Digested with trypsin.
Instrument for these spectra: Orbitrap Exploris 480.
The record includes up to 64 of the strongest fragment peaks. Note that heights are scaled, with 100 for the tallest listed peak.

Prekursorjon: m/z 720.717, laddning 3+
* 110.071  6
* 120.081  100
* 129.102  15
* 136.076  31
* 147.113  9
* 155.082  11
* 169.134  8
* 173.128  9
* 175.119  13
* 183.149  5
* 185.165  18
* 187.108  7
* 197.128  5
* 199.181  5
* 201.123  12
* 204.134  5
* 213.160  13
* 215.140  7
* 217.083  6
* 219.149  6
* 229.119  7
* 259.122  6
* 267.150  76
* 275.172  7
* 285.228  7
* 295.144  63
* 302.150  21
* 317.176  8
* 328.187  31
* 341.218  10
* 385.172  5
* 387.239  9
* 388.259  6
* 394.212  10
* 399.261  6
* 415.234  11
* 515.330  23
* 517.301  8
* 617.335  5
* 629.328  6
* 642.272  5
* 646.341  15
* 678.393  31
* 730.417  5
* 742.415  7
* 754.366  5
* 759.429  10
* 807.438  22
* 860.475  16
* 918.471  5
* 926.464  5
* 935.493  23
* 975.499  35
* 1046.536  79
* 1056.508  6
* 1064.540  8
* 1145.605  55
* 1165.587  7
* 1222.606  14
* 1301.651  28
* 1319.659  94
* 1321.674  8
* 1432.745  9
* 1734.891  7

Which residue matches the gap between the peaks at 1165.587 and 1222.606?
They sit 57.019 apart, and that matches glycine (G) (residue mass 57.021).

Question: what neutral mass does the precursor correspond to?
Taking the proton mass 1.00728 off the m/z and then multiplying by 3 gives 2159.129 Da.

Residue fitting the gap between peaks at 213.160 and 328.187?
The gap equals 115.027 and corresponds to aspartate (D), which has a residue mass of 115.027.

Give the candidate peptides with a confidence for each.
LVDVPGFLPGTEQEYGGIIR
Est. probability: 99%

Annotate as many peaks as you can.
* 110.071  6 unassigned
* 120.081  100 imm. F
* 129.102  15 unassigned
* 136.076  31 imm. Y
* 147.113  9 unassigned
* 155.082  11 internal-PG
* 169.134  8 internal-VP-CO
* 173.128  9 unassigned
* 175.119  13 y1
* 183.149  5 unassigned
* 185.165  18 a2
* 187.108  7 unassigned
* 197.128  5 internal-VP
* 199.181  5 unassigned
* 201.123  12 unassigned
* 204.134  5 unassigned
* 213.160  13 b2
* 215.140  7 unassigned
* 217.083  6 unassigned
* 219.149  6 unassigned
* 229.119  7 unassigned
* 259.122  6 unassigned
* 267.150  76 unassigned
* 275.172  7 unassigned
* 285.228  7 unassigned
* 295.144  63 unassigned
* 302.150  21 internal-PGF
* 317.176  8 unassigned
* 328.187  31 b3
* 341.218  10 internal-GGII
* 385.172  5 internal-PGTE
* 387.239  9 unassigned
* 388.259  6 unassigned
* 394.212  10 unassigned
* 399.261  6 unassigned
* 415.234  11 internal-PGFL
* 515.330  23 y5
* 517.301  8 unassigned
* 617.335  5 unassigned
* 629.328  6 unassigned
* 642.272  5 internal-PGTEQE
* 646.341  15 unassigned
* 678.393  31 y6
* 730.417  5 unassigned
* 742.415  7 unassigned
* 754.366  5 unassigned
* 759.429  10 unassigned
* 807.438  22 y7
* 860.475  16 unassigned
* 918.471  5 y8-NH3
* 926.464  5 unassigned
* 935.493  23 y8
* 975.499  35 unassigned
* 1046.536  79 y9-H2O
* 1056.508  6 unassigned
* 1064.540  8 y9
* 1145.605  55 unassigned
* 1165.587  7 y10
* 1222.606  14 y11
* 1301.651  28 y12-H2O
* 1319.659  94 y12
* 1321.674  8 unassigned
* 1432.745  9 y13
* 1734.891  7 unassigned

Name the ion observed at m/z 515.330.
m/z: 515.330 | Ion: y5 | Description: the last 5 residues (GGIIR), charge 1+

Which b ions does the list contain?
b2 and b3.

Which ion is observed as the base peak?
The signal at m/z 120.081 corresponds to imm. F, namely the immonium ion of phenylalanine.

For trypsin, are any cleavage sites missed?
None.